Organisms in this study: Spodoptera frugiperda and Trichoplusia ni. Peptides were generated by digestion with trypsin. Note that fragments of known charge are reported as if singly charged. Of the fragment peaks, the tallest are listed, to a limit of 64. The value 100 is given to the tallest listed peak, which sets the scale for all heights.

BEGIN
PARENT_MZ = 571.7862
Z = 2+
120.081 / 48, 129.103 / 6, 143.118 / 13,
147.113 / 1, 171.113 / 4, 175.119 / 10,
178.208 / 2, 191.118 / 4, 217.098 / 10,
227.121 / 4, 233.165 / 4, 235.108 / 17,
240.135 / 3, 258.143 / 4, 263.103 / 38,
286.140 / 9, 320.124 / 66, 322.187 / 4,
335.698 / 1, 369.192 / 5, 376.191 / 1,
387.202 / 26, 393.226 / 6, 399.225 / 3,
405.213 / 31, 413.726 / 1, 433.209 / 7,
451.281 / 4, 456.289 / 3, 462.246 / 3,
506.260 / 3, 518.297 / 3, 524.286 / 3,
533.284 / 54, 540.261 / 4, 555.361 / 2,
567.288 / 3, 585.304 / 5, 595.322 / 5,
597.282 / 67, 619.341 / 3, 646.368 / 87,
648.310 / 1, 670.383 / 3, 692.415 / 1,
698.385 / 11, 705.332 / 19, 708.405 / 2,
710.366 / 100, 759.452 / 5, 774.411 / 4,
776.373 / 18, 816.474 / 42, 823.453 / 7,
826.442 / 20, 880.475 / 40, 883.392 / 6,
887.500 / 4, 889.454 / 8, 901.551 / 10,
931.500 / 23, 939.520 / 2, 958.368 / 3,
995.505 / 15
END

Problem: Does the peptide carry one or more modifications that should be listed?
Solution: Affirmative: oxidation on M7.

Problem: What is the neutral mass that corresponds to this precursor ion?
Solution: 1141.558 Da, which is the difference m/z − 1.00728 multiplied by 2.

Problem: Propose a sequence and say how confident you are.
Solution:
* FDGILGM[Oxidation]AFR	high

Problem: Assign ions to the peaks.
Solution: [(175.12, "y1 +R"), (322.19, "y2 +F"), (393.23, "y3 +A"), (540.26, "y4 +M[Oxidation]"), (597.28, "y5 +G"), (710.37, "y6 +L"), (823.45, "y7 +I"), (880.48, "y8 +G"), (995.51, "y9 +D"), (263.10, "b2 +FD"), (320.12, "b3 +G"), (433.21, "b4 +I"), (533.28, "y5-CH4SO"), (646.37, "y6-CH4SO"), (759.45, "y7-CH4SO"), (816.47, "y8-CH4SO"), (931.50, "y9-CH4SO"), (585.30, "b6-H2O"), (235.11, "a2"), (405.21, "a4"), (143.12, "int. GI-CO"), (171.11, "int. GI"), (286.14, "int. DGI"), (399.23, "int. DGIL"), (120.08, "imm. F")]

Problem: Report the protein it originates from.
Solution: Lysosomal aspartic protease (LOC113500335, A0A7E5W890, Trichoplusia ni), residues 171 to 180.

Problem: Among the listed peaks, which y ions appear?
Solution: y1, y2, y3, y4, y5, y6, y7, y8 and y9.

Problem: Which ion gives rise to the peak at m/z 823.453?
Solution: For m/z 823.453, the assignment is y7: the last 7 residues (ILGMAFR), charge 1+.